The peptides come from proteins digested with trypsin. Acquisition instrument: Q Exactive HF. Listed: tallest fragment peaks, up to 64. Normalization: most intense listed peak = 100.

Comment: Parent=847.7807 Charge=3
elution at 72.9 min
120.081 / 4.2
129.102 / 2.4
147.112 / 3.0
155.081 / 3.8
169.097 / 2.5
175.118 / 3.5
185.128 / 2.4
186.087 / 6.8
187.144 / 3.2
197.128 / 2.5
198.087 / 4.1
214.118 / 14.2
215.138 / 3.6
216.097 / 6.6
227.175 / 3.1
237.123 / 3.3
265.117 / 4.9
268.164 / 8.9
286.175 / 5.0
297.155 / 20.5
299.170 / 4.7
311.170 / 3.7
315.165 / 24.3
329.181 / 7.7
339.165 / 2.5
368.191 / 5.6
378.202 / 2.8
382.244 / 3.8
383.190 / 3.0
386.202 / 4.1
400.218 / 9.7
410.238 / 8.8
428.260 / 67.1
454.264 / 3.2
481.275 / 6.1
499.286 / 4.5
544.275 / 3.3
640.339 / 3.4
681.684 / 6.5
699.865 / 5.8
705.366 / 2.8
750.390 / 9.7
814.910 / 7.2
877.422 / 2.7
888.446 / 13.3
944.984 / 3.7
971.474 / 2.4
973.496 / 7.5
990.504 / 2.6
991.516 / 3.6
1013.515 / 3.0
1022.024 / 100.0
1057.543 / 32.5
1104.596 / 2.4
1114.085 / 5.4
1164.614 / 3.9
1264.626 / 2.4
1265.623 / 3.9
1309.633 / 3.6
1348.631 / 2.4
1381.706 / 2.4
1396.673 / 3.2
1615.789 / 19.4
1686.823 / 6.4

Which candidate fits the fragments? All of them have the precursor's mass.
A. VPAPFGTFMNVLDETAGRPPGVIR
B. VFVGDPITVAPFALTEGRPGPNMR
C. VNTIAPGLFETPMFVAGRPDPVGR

The peptide is VNTIAPGLFETPMFVAGRPDPVGR (C).

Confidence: near certain
Fragment ions: {"F immonium": 120.081, "int PG": 155.081, "int AP": 169.097, "y1": 175.118, "int IA": 185.128, "int TI-CO": 187.144, "int PV": 197.128, "int NT-H2O": 198.087, "b2": 214.118, "int TI": 215.138, "int NT": 216.097, "int PGL": 268.164, "int TIA": 286.175, "b3-H2O": 297.155, "int NTI-H2O": 311.170, "b3": 315.165, "int NTI": 329.181, "int NTIA": 400.218, "b4-H2O": 410.238, "y4": 428.260, "b5-H2O": 481.275, "b5": 499.286, "int PGLFE": 544.275, "y6": 640.339, "y13++": 699.865, "y14++": 750.390, "y15++": 814.910, "y16++": 888.446, "y17++": 944.984, "y18++": 973.496, "b19-NH3++": 991.516, "y19-NH3++": 1013.515, "y19++": 1022.024, "b20++": 1057.543, "y21++": 1114.085, "y22++": 1164.614, "y13-NH3": 1381.706}